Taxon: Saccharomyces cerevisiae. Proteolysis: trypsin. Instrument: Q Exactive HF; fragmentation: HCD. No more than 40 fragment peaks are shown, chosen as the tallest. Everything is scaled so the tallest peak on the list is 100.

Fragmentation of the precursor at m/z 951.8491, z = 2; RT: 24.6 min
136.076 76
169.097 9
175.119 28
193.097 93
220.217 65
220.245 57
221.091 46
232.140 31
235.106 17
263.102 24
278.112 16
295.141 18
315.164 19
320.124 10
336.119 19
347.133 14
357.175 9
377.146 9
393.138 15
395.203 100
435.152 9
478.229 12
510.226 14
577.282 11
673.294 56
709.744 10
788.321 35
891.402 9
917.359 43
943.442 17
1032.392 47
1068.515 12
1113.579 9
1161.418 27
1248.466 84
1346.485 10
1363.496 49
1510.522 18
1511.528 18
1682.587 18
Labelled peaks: y1+ +R (175.119), y2+ +G (232.140), y3+ +Y (395.203), y4+ +D (510.226), y5+ +Y (673.294), y6+ +D (788.321), y7+ +E (917.359), y8+ +D (1032.392), y9+ +E (1161.418), y10+ +S (1248.466), y11+ +D (1363.496), y14+ +GDF (1682.587), b2+ +GY (221.091), b3+ +G (278.112), b4+ +D (393.138), y11-NH3+ (1346.485), a2+ (193.097), int(DF-CO) (235.106), int(DF) (263.102), int(GDF) (320.124), int(YGD) (336.119), int(GDFD) (435.152), imm Y (136.076)
Interpretation: GYGDFDSEDEDYDYGR
Probability: 99%
Modified residues: none
Calculated monoisotopic mass: 1901.6864 Da
Precursor mass error: -1.4 ppm
Explained intensity: 73%
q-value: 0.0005
Neutral mass: 1901.684 Da
Residues whose order the peaks leave open: G1-Y2